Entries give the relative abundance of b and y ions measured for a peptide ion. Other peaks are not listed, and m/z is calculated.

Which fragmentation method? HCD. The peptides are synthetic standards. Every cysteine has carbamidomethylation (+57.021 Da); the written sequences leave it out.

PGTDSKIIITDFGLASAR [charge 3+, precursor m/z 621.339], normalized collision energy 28
155.081 28 b2
175.119 18 y1
246.156 12 y2
333.188 31 y3
371.156 19 b4
404.225 51 y4
406.729 26 b8^2
463.271 18 b9^2
517.309 19 y5
571.309 56 b11^2
574.331 100 y6
586.283 14 b6
644.843 18 b12^2
673.354 15 b13^2
699.367 37 b7
721.399 43 y7
812.451 33 b8
836.426 55 y8
854.467 20 y16^2
882.978 25 y17^2
937.474 77 y9
1050.558 25 y10

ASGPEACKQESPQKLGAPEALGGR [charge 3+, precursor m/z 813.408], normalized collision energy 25
159.076 3 b2
175.119 2 y1
216.098 1 b3
232.140 1 y2
289.162 5 y3
313.151 4 b4
350.193 7 y7^2
385.711 1 y8^2
402.246 2 y4
442.193 10 b5
470.764 1 y10^2
473.283 9 y5
513.230 9 b6
534.812 21 y11^2
573.248 4 b11^2
598.841 2 y12^2
602.326 2 y6
621.775 4 b12^2
647.367 41 y13^2
673.261 5 b7
685.804 8 b13^2
690.883 40 y14^2
699.378 81 y7
749.851 20 b14^2
755.405 7 y15^2
770.416 18 y8
806.393 61 b15^2
819.434 10 y16^2
827.437 100 y9
834.904 12 b16^2
870.423 32 b17^2
883.481 9 y17^2
929.415 4 b9
940.521 42 y10
963.497 16 y18^2
983.470 2 b19^2
999.015 12 y19^2
1058.457 15 b10
1063.537 3 y20^2
1068.616 8 y11
1075.531 1 b21^2
1112.063 3 y21^2
1140.574 4 y22^2
1145.489 18 b11
1196.675 2 y12
1293.727 3 y13
1370.600 7 b13

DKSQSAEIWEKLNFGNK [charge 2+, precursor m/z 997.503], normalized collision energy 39
147.113 97 y1
244.129 100 b2
261.156 42 y2
318.177 69 y3
331.161 51 b3
459.220 23 b4
465.246 55 y4
579.289 64 y5
692.373 63 y6
746.332 17 b7
820.468 39 y7
949.510 20 y8
1135.589 13 y9

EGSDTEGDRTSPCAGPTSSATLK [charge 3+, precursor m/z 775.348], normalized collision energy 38
147.113 68 y1
187.071 34 b2
260.197 54 y2
274.103 12 b3
361.245 63 y3
389.130 9 b4
402.727 34 y8^2
432.282 33 y4
519.314 35 y5
595.298 14 y12^2
606.346 63 y6
707.393 47 y7
767.388 8 y15^2
804.446 75 y8
824.902 5 y16^2
853.412 39 y17^2
861.468 100 y9
903.366 15 b18^2
917.934 17 y18^2
932.505 56 y10
968.457 15 y19^2
1069.487 3 y21^2
1089.466 30 b22^2
1092.535 19 y11
1097.998 4 y22^2
1135.450 20 b11
1189.588 22 y12
1276.620 4 y13
1392.533 5 b13
1520.592 5 b15

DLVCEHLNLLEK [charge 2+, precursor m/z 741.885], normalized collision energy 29
147.113 100 y1
229.118 75 b2
276.155 19 y2
328.187 30 b3
578.295 48 y9^2
627.829 44 y10^2
684.371 18 y11^2
995.552 22 y8
1155.583 43 y9

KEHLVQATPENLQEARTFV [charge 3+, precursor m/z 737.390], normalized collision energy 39
118.086 14 y1
265.155 13 y2
304.182 4 b5^2
366.202 4 y3
368.211 13 b6^2
395.204 39 b3
403.730 11 b7^2
508.288 45 b4
522.303 22 y4
567.301 6 b10^2
593.341 100 y5
607.356 49 b5
722.383 94 y6
735.415 19 b6
806.452 23 b7
850.442 99 y7
907.500 27 b8
908.484 8 y16^2
963.526 33 y8
973.508 11 b17^2
1077.569 40 y9
1206.611 18 y10
1303.664 32 y11

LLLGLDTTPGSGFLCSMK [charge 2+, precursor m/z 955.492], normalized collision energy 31
147.113 2 y1
227.175 27 b2
340.259 2 b3
365.185 5 y3
397.281 15 b4
525.216 11 y4
625.392 4 b6
638.300 8 y5
842.390 7 y7
842.408 7 y16^2
929.422 3 y8
986.443 8 y9
1083.496 100 y10
1184.544 13 y11
1285.592 14 y12
1400.618 19 y13
1513.703 3 y14
1570.724 7 y15

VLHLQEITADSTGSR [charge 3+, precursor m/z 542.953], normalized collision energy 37
175.119 31 y1
213.160 5 b2
319.172 27 y3
350.219 53 b3
360.706 8 b6^2
420.220 33 y4
463.303 23 b4
507.252 92 y5
591.361 31 b5
622.279 92 y6
693.316 63 y7
720.404 100 b6
794.364 77 y8
833.488 14 b7

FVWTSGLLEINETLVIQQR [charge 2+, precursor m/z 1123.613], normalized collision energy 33
175.119 23 y1
247.144 9 b2
303.178 11 y2
431.236 60 y3
433.223 8 b3
544.320 60 y4
643.389 22 y5
678.325 9 b6
756.473 20 y6
791.409 23 b7
857.520 40 y7
986.563 26 y8
1100.606 100 y9
1213.690 77 y10
1342.733 73 y11
1455.817 60 y12
1625.922 24 y14
1712.954 10 y15

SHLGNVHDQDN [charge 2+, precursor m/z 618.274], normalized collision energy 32
133.061 6 y1
225.098 100 b2
338.182 31 b3
430.704 8 b8^2
494.733 7 b9^2
552.247 15 b10^2
574.758 11 y10^2
608.315 12 b6
628.232 10 y5
745.374 6 b7
841.344 5 y7
898.365 13 y8
1011.449 23 y9

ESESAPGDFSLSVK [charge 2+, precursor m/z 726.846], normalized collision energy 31
147.113 3 y1
217.082 14 b2
246.181 2 y2
333.213 6 y3
346.124 4 b3
433.157 2 b4
446.297 4 y4
475.253 25 y9^2
504.194 5 b5
510.772 2 y10^2
533.329 5 y5
680.398 9 y6
795.425 3 y7
852.446 8 y8
949.499 100 y9
1020.536 9 y10
1107.568 9 y11
1236.611 2 y12
1323.643 1 y13

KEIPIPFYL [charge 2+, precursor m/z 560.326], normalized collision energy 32
132.102 21 y1
258.145 7 b2
291.186 1 b5^2
295.165 57 y2
339.713 9 b6^2
371.229 31 b3
442.234 3 y3
468.282 18 b4
539.286 35 y4
581.366 100 b5
652.370 1 y5
678.419 4 b6
749.423 3 y6
825.487 75 b7
988.550 15 b8